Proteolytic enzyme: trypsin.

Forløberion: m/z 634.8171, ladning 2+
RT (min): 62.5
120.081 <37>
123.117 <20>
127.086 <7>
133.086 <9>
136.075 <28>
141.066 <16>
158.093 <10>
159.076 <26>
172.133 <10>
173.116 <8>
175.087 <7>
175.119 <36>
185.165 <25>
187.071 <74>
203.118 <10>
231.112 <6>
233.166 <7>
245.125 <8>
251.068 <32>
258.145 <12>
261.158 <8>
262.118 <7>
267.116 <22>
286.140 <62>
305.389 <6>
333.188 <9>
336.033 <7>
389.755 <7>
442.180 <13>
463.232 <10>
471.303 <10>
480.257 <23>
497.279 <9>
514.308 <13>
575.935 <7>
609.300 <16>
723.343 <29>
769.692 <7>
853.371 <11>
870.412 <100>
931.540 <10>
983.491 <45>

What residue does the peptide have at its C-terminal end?
R (arginine).

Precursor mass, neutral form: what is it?
Multiplying (m/z − 1.00728) by 2 gives a neutral mass of 1267.620 Da.

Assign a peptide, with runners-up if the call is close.
GEVIFNEFASR
ID confidence: almost certain

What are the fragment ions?
ion	m/z
y1	175.119
y3	333.188
y4	480.257
y5	609.300
y6	723.343
y7	870.412
y8	983.491
b2	187.071
b3	286.140
y1-NH3	158.093
y2-NH3	245.125
y4-NH3	463.232
a2	159.076
a3	258.145
int IF-CO	233.166
int IF	261.158
int FN	262.118
F immonium	120.081